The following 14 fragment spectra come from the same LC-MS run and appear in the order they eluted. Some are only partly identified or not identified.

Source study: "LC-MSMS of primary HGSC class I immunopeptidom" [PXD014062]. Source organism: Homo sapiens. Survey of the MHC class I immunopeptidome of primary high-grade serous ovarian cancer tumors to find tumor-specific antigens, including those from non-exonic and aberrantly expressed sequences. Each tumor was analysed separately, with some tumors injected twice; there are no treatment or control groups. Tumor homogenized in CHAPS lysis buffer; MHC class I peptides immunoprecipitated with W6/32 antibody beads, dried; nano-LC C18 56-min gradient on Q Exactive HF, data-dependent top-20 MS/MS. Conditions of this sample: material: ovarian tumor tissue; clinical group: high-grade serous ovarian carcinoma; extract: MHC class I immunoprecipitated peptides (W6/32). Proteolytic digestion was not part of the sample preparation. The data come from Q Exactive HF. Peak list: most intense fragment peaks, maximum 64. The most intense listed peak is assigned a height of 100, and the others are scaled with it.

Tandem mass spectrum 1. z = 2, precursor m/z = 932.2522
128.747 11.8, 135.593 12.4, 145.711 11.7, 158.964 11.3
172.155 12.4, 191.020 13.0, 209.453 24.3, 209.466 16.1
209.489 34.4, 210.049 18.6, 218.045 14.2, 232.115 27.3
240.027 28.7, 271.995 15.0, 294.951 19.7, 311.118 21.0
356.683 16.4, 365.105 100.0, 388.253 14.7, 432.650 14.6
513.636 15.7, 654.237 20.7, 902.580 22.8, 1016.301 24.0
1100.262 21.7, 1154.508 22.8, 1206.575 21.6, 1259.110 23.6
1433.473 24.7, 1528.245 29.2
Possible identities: no reliable match

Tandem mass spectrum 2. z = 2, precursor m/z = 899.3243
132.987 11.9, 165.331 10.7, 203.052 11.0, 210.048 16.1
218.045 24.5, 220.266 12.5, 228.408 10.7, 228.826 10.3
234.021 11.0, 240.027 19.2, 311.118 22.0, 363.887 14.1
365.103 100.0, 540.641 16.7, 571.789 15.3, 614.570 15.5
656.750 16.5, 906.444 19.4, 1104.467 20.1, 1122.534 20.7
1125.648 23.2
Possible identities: no peptide assigned

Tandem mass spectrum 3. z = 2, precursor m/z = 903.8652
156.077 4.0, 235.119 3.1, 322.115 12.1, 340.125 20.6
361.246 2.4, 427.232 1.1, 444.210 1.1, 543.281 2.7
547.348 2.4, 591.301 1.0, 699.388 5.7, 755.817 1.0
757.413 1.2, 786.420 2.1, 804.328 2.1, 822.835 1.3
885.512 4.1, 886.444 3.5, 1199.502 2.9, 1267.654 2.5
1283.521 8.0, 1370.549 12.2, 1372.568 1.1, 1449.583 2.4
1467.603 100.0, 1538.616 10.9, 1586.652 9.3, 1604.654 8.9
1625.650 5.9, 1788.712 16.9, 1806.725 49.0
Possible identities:
#1 SDHPSGGSYRDSYESY: 90%
Molecular formula: C76H103N21O31; Error: +1.6 ppm; Residues whose order the peaks leave open: S1-D2, G6-E14
Peak assignments:
156.077 4.0 none, 235.119 3.1 internal HP, 322.115 12.1 b3-H2O, 340.125 20.6 b3
361.246 2.4 none, 427.232 1.1 none, 444.210 1.1 none, 543.281 2.7 none
547.348 2.4 none, 591.301 1.0 none, 699.388 5.7 none, 755.817 1.0 none
757.413 1.2 none, 786.420 2.1 none, 804.328 2.1 b15-H2O++, 822.835 1.3 none
885.512 4.1 none, 886.444 3.5 none, 1199.502 2.9 none, 1267.654 2.5 none
1283.521 8.0 y11, 1370.549 12.2 y12, 1372.568 1.1 none, 1449.583 2.4 y13-H2O
1467.603 100.0 y13, 1538.616 10.9 b14, 1586.652 9.3 y14-H2O, 1604.654 8.9 y14
1625.650 5.9 b15, 1788.712 16.9 none, 1806.725 49.0 precursor

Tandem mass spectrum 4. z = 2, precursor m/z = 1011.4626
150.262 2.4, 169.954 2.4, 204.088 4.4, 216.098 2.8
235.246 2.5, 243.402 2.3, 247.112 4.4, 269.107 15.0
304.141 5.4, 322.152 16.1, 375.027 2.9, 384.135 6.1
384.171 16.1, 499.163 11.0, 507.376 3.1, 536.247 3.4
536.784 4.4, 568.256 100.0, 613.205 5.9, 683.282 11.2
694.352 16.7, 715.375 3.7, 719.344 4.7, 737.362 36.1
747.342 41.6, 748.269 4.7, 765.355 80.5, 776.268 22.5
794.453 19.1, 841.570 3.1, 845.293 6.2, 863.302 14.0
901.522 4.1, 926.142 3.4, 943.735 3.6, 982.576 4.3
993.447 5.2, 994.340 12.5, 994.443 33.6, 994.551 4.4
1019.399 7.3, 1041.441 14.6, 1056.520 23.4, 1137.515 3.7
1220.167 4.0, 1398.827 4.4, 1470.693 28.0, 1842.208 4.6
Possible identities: not identified

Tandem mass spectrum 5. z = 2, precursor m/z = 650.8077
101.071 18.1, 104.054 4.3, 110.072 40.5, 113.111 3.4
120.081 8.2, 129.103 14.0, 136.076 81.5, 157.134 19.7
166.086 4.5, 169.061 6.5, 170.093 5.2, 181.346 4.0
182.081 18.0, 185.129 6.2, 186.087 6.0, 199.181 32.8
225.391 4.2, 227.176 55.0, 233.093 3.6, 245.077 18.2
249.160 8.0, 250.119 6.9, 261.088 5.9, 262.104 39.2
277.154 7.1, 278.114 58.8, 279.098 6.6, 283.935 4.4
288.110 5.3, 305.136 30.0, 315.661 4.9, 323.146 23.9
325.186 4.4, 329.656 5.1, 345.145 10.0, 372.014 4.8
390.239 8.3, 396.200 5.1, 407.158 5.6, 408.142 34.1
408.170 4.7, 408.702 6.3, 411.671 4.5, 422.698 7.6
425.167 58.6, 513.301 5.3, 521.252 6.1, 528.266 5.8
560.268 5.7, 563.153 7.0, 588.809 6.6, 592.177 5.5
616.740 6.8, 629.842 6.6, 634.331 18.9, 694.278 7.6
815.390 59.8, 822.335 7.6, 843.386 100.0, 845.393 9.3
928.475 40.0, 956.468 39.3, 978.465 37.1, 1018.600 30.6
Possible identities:
#1 GQHPTQGHLYY: 99%
Molecular formula: C59H81N17O17; Error: +0.9 ppm; Residues whose order the peaks leave open: G1-Q2, P4-T5, Q6-H8
Peak assignments:
101.071 18.1 imm. Q, 104.054 4.3 none, 110.072 40.5 imm. H, 113.111 3.4 none
120.081 8.2 none, 129.103 14.0 none, 136.076 81.5 imm. Y, 157.134 19.7 none
166.086 4.5 none, 169.061 6.5 b2-NH3, 170.093 5.2 none, 181.346 4.0 none
182.081 18.0 y1, 185.129 6.2 none, 186.087 6.0 b2, 199.181 32.8 none
225.391 4.2 none, 227.176 55.0 none, 233.093 3.6 none, 245.077 18.2 none
249.160 8.0 none, 250.119 6.9 none, 261.088 5.9 none, 262.104 39.2 none
277.154 7.1 none, 278.114 58.8 none, 279.098 6.6 none, 283.935 4.4 none
288.110 5.3 none, 305.136 30.0 b3-H2O, 315.661 4.9 none, 323.146 23.9 b3
325.186 4.4 none, 329.656 5.1 none, 345.145 10.0 y2, 372.014 4.8 none
390.239 8.3 none, 396.200 5.1 none, 407.158 5.6 none, 408.142 34.1 none
408.170 4.7 none, 408.702 6.3 none, 411.671 4.5 none, 422.698 7.6 none
425.167 58.6 none, 513.301 5.3 none, 521.252 6.1 b5, 528.266 5.8 none
560.268 5.7 b10++, 563.153 7.0 none, 588.809 6.6 none, 592.177 5.5 none
616.740 6.8 none, 629.842 6.6 none, 634.331 18.9 internal PTQGHL, 694.278 7.6 none
815.390 59.8 a8, 822.335 7.6 none, 843.386 100.0 b8, 845.393 9.3 none
928.475 40.0 a9, 956.468 39.3 b9, 978.465 37.1 y8, 1018.600 30.6 none

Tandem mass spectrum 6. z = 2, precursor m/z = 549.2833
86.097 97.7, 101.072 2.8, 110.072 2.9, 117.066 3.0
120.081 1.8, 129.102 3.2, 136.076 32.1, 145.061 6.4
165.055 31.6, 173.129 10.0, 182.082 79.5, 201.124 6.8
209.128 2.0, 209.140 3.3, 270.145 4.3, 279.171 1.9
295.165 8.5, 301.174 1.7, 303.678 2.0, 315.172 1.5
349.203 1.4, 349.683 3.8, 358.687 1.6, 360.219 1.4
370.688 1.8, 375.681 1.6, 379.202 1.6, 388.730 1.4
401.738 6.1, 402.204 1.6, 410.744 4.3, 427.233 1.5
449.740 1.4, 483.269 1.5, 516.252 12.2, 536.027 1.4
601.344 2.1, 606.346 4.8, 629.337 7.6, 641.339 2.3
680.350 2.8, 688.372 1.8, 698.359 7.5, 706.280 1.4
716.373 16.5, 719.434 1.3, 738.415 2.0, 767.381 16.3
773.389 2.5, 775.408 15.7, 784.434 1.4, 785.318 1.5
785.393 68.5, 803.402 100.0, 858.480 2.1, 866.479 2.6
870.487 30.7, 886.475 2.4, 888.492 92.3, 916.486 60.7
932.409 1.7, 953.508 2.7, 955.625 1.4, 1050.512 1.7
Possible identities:
#1 SGSQRISSIY: 99%
Molecular formula: C46H76N14O17; Error: +0.7 ppm; Residues whose order the peaks leave open: S1-G2
Peak assignments:
86.097 97.7 imm. L/I, 101.072 2.8 imm. Q, 110.072 2.9 none, 117.066 3.0 a2
120.081 1.8 none, 129.102 3.2 none, 136.076 32.1 imm. Y, 145.061 6.4 b2
165.055 31.6 none, 173.129 10.0 internal IS-CO, 182.082 79.5 y1, 201.124 6.8 internal IS
209.128 2.0 none, 209.140 3.3 none, 270.145 4.3 none, 279.171 1.9 none
295.165 8.5 y2, 301.174 1.7 none, 303.678 2.0 none, 315.172 1.5 b6++
349.203 1.4 none, 349.683 3.8 b7-H2O++, 358.687 1.6 b7++, 360.219 1.4 none
370.688 1.8 none, 375.681 1.6 none, 379.202 1.6 none, 388.730 1.4 none
401.738 6.1 none, 402.204 1.6 b8++, 410.744 4.3 none, 427.233 1.5 none
449.740 1.4 b9-H2O++, 483.269 1.5 none, 516.252 12.2 b5, 536.027 1.4 none
601.344 2.1 a6, 606.346 4.8 none, 629.337 7.6 b6, 641.339 2.3 none
680.350 2.8 none, 688.372 1.8 a7, 698.359 7.5 b7-H2O, 706.280 1.4 none
716.373 16.5 b7, 719.434 1.3 none, 738.415 2.0 y6, 767.381 16.3 none
773.389 2.5 none, 775.408 15.7 a8, 784.434 1.4 none, 785.318 1.5 none
785.393 68.5 b8-H2O, 803.402 100.0 b8, 858.480 2.1 none, 866.479 2.6 y7
870.487 30.7 none, 886.475 2.4 none, 888.492 92.3 a9, 916.486 60.7 b9
932.409 1.7 none, 953.508 2.7 y8, 955.625 1.4 none, 1050.512 1.7 none

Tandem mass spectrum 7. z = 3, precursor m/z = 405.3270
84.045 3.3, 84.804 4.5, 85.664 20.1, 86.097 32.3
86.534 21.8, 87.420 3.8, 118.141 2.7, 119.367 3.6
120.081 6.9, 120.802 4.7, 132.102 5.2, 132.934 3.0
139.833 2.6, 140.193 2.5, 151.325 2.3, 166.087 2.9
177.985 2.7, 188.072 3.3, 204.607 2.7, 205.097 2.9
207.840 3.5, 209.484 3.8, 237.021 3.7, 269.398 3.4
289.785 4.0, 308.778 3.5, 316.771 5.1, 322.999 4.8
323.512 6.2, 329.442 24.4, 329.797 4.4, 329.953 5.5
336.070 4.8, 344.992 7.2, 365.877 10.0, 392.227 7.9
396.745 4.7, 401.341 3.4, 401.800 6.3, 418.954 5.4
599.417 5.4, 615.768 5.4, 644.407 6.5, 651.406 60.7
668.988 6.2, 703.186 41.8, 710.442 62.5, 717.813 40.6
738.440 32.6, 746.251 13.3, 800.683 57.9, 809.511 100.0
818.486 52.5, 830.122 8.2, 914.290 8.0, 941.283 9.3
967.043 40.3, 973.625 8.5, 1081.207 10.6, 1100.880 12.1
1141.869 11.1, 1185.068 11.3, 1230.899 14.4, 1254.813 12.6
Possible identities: no peptide assigned

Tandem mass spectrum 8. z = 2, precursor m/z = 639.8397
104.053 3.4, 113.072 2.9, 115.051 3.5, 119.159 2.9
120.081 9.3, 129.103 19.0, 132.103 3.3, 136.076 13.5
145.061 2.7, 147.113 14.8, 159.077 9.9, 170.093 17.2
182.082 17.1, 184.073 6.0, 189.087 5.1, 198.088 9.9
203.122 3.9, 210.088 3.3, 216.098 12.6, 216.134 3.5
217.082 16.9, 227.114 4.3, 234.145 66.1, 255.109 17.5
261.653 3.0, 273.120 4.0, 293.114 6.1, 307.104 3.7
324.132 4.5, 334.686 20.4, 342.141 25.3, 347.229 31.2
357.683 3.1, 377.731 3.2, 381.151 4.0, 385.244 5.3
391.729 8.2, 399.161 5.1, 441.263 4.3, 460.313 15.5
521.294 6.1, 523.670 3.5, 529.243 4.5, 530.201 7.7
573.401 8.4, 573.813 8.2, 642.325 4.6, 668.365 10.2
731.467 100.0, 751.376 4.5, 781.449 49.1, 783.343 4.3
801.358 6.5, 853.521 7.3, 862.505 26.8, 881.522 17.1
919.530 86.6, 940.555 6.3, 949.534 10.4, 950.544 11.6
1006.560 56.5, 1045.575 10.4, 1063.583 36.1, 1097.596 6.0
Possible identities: not identified

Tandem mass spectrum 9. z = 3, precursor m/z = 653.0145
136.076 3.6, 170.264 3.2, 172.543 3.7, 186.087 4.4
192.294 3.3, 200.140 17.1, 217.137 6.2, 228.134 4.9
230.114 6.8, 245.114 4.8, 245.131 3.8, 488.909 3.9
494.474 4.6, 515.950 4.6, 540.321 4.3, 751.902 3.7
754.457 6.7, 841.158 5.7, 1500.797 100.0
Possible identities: not identified

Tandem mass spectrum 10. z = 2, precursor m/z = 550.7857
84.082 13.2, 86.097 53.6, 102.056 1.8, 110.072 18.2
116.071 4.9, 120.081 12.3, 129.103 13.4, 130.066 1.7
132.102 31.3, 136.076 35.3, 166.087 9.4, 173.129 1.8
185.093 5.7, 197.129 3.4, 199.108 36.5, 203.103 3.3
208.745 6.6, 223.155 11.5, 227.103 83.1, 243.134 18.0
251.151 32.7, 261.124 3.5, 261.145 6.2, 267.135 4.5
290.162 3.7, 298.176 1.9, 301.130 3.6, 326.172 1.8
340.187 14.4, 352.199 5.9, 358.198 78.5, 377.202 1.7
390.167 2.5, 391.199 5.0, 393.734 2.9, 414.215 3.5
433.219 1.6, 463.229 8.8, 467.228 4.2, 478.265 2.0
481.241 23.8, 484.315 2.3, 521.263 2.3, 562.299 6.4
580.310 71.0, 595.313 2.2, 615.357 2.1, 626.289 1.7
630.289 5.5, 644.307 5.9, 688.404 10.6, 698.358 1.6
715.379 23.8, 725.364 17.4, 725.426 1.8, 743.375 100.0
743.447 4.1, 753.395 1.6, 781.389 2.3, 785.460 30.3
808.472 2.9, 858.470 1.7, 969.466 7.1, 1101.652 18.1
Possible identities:
#1 HLTEVYPEL: 99%
Molecular formula: C51H77N11O16; Error: +1.7 ppm; Residues whose order the peaks leave open: H1-L2
Peak assignments:
84.082 13.2 none, 86.097 53.6 imm. L/I, 102.056 1.8 imm. E, 110.072 18.2 imm. H
116.071 4.9 none, 120.081 12.3 none, 129.103 13.4 none, 130.066 1.7 none
132.102 31.3 y1, 136.076 35.3 imm. Y, 166.087 9.4 none, 173.129 1.8 none
185.093 5.7 none, 197.129 3.4 none, 199.108 36.5 internal PE-CO, 203.103 3.3 none
208.745 6.6 none, 223.155 11.5 a2, 227.103 83.1 internal PE, 243.134 18.0 y2-H2O
251.151 32.7 b2, 261.124 3.5 internal YP, 261.145 6.2 y2, 267.135 4.5 none
290.162 3.7 none, 298.176 1.9 none, 301.130 3.6 none, 326.172 1.8 none
340.187 14.4 y3-H2O, 352.199 5.9 b3, 358.198 78.5 y3, 377.202 1.7 none
390.167 2.5 internal YPE, 391.199 5.0 none, 393.734 2.9 none, 414.215 3.5 none
433.219 1.6 none, 463.229 8.8 b4-H2O, 467.228 4.2 none, 478.265 2.0 none
481.241 23.8 b4, 484.315 2.3 none, 521.263 2.3 y4, 562.299 6.4 b5-H2O
580.310 71.0 b5, 595.313 2.2 none, 615.357 2.1 none, 626.289 1.7 none
630.289 5.5 none, 644.307 5.9 none, 688.404 10.6 none, 698.358 1.6 none
715.379 23.8 a6, 725.364 17.4 b6-H2O, 725.426 1.8 none, 743.375 100.0 b6
743.447 4.1 none, 753.395 1.6 none, 781.389 2.3 none, 785.460 30.3 none
808.472 2.9 none, 858.470 1.7 none, 969.466 7.1 b8, 1101.652 18.1 none

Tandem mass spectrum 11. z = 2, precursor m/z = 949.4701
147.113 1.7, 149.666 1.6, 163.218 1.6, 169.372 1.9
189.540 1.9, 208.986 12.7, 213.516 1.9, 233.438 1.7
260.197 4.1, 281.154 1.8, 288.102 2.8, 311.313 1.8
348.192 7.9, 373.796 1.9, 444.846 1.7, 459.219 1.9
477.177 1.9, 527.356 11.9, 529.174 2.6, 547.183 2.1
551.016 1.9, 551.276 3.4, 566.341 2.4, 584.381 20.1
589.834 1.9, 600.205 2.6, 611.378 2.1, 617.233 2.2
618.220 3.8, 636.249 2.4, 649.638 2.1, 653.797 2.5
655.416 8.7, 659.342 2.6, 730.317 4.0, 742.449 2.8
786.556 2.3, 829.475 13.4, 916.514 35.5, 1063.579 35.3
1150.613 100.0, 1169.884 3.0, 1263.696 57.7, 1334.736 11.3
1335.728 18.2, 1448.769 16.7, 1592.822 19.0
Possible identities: no confident match

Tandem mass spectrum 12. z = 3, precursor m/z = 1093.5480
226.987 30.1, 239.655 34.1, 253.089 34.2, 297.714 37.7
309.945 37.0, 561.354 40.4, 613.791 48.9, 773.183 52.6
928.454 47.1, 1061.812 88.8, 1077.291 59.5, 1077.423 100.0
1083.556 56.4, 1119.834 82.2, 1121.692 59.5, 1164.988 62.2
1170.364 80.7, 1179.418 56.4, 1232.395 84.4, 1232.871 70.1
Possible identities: unassigned

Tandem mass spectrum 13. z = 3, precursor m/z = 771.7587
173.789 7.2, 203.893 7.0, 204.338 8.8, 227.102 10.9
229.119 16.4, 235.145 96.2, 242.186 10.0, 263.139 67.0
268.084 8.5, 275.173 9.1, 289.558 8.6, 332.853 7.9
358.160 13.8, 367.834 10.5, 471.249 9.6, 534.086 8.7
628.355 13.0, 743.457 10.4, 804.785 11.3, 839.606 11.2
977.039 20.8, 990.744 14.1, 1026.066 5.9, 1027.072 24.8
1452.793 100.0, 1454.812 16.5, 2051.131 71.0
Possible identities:
#1 VYVEELKPTPEGDLEILLQK: 60%
Peak assignments:
173.789 7.2 none, 203.893 7.0 none, 204.338 8.8 none, 227.102 10.9 internal PE
229.119 16.4 internal VE, 235.145 96.2 a2, 242.186 10.0 internal LK, 263.139 67.0 b2
268.084 8.5 none, 275.173 9.1 y2, 289.558 8.6 none, 332.853 7.9 none
358.160 13.8 internal VEE, 367.834 10.5 none, 471.249 9.6 b8-NH3++, 534.086 8.7 none
628.355 13.0 none, 743.457 10.4 none, 804.785 11.3 none, 839.606 11.2 none
977.039 20.8 none, 990.744 14.1 none, 1026.066 5.9 y18++, 1027.072 24.8 none
1452.793 100.0 y13, 1454.812 16.5 none, 2051.131 71.0 y18

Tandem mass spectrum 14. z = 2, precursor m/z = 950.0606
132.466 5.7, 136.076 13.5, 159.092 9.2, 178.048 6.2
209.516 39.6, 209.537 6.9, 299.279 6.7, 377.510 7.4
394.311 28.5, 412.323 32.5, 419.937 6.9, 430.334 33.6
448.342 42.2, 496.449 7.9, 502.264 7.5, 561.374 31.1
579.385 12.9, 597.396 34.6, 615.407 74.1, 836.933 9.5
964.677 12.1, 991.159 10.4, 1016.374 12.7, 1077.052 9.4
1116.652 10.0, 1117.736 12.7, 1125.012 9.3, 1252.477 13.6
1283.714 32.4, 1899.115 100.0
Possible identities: unassigned